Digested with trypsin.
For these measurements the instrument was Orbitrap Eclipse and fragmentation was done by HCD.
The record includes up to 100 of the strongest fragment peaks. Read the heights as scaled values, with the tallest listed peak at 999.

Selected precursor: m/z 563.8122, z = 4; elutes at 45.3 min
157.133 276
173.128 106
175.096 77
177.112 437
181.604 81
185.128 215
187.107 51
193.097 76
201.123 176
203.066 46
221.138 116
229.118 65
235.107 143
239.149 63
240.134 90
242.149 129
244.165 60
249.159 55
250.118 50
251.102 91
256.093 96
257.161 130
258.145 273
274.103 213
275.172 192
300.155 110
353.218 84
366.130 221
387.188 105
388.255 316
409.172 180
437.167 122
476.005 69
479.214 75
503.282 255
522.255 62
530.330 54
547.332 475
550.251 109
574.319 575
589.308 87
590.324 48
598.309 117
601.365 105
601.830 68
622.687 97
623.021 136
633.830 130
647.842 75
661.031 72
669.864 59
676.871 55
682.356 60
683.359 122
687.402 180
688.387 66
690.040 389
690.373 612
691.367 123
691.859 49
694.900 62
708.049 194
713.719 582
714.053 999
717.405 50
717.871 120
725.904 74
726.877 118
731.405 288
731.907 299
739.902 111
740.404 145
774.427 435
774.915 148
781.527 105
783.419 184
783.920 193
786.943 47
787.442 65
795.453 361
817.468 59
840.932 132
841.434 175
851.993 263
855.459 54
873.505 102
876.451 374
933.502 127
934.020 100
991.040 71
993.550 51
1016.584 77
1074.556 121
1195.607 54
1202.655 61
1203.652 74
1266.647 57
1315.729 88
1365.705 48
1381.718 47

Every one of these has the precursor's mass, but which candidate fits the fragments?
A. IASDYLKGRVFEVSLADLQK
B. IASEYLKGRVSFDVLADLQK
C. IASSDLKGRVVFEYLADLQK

A fits best. Count the b and y ions that match: 21 for A, 11 for B and 11 for C.

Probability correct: 99%
Identified fragments: 157.133 a2 | 173.128 internal-SL-CO | 185.128 b2 | 187.107 internal-VS | 201.123 internal-SL | 203.066 internal-SD | 229.118 internal-EV | 242.149 internal-LQ | 244.165 a3 | 256.093 internal-ASD-H2O | 257.161 y2-H2O | 258.145 y2-NH3 | 274.103 internal-ASD | 275.172 y2 | 300.155 internal-LAD | 366.130 internal-SDY | 387.188 b4 | 388.255 y3 | 437.167 internal-ASDY | 479.214 internal-SDYL | 503.282 y4 | 522.255 a5 | 550.251 b5 | 574.319 y5 | 622.687 y16³⁺ | 623.021 y16³⁺ iso1 | 661.031 y17³⁺ | 687.402 y6 | 690.040 y18³⁺ | 690.373 b12²⁺ | 713.719 y19³⁺ | 714.053 y19³⁺ iso1 | 731.405 y13²⁺ | 731.907 y13²⁺ iso1 | 739.902 b13²⁺ | 740.404 b13²⁺ iso1 | 774.427 y7 | 783.419 b14²⁺ | 783.920 b14²⁺ iso1 | 786.943 y14-NH3²⁺ | 787.442 y14-NH3²⁺ iso1 | 795.453 y14²⁺ | 851.993 y15²⁺ | 873.505 y8 | 991.040 y17²⁺